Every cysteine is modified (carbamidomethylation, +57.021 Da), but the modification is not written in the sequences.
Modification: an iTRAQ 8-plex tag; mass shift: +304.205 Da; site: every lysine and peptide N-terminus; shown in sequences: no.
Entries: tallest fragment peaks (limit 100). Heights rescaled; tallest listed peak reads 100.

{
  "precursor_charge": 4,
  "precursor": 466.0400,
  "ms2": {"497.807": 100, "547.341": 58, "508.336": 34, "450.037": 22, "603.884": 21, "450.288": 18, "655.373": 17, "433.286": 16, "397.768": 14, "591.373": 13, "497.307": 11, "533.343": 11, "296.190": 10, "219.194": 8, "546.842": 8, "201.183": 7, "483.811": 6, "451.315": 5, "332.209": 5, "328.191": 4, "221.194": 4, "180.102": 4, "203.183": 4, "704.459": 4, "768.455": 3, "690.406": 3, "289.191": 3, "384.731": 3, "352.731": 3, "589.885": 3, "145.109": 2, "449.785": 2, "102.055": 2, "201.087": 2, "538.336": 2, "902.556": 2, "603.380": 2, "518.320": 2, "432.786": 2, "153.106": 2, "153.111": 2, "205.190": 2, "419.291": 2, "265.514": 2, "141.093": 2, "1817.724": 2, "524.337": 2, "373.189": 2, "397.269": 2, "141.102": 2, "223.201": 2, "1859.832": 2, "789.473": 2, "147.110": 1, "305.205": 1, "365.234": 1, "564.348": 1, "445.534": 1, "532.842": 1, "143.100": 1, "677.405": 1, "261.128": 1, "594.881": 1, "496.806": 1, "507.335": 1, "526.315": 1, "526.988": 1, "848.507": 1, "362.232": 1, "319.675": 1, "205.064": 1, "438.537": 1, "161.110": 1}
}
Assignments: 102.06 [imm. E]; 201.09 [internal AE]; 205.06 [internal M(ox)G]; 261.13 [internal LM(ox)]; 296.19 [y3-CH4SO 2+]; 319.68 [y3-NH3 2+]; 328.19 [y3 2+]; 352.73 [y4-CH4SO 2+]; 362.23 [b1]; 384.73 [y4 2+]; 397.77 [b2 2+]; 433.29 [b3 2+]; 450.04 [p-CH4SO 4+]; 450.29 [p-CH4SO 4+ 13C]; 451.32 [y1]; 497.81 [b4 2+]; 508.34 [y2]; 538.34 [b5-H2O 2+]; 547.34 [b5 2+]; 591.37 [y3-CH4SO]; 594.88 [b6-H2O 2+]; 603.88 [b6 2+]; 655.37 [y3]; 677.41 [b7 2+]; 704.46 [y4-CH4SO]; 768.46 [y4]
Candidates: {"GKAEVLM(ox)GK": "99%"}
Molecular formula: C61[13C]21H145N20[15N]3O22S | Monoisotopic mass: 1860.1271 Da | Precursor error: +2.0 ppm | Stretches of unproven order: none

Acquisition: Taxonomy: Phaeodactylum tricornutum. The data come from LTQ Orbitrap Velos.